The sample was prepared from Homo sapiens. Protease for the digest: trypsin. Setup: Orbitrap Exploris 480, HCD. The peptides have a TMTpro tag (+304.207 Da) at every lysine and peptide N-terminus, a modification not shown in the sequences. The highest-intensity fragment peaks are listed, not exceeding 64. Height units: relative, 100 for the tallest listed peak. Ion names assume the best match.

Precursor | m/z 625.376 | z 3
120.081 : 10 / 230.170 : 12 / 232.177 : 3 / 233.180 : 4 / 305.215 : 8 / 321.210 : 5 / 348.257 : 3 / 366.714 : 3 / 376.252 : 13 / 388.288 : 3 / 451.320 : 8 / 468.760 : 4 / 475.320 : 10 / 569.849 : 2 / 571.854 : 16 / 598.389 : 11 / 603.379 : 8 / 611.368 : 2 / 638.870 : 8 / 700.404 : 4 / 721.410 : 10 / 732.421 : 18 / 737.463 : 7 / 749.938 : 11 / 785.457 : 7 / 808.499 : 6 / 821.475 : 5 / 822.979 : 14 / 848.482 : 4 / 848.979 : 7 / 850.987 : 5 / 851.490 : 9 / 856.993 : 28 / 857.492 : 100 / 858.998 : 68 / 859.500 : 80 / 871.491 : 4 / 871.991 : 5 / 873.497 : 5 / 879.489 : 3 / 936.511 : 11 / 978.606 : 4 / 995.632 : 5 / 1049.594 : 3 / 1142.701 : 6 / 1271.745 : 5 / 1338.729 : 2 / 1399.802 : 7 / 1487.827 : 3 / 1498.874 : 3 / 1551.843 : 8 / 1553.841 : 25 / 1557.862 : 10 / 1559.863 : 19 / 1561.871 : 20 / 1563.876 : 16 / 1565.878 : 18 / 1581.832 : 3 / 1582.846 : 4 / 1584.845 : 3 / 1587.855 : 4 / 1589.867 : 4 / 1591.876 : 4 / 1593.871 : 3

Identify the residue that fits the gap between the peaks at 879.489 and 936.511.
The gap equals 57.022 and corresponds to glycine (G), which has a residue mass of 57.021.

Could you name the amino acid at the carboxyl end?
K (lysine).

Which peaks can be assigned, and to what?
120.08 (imm. F), 305.22 (intact tag), 348.26 (a1+), 376.25 (b1+), 451.32 (y1+), 475.32 (b2+), 571.85 (y7++), 598.39 (y2+), 603.38 (b3+), 638.87 (b9++), 700.40 (y9++), 732.42 (b4+), 737.46 (y3-NH3+), 749.94 (y10++), 808.50 (y4-NH3+), 851.49 (a5+), 879.49 (b5+), 936.51 (b6+), 978.61 (y6-NH3+), 995.63 (y6+), 1049.59 (b7+), 1142.70 (y7+), 1271.75 (y8+), 1399.80 (y9+), 1498.87 (y10+)

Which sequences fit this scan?
  AVQEFGLARFK | 0.99

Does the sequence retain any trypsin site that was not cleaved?
It contains 1, located after R9.

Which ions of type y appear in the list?
y1, y2, y6, y7, y8, y9 and y10.

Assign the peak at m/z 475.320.
m/z 475.320 is b2+: the first 2 residues (AV), charge 1+.

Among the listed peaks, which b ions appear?
b1, b2, b3, b4, b5, b6, b7 and b9.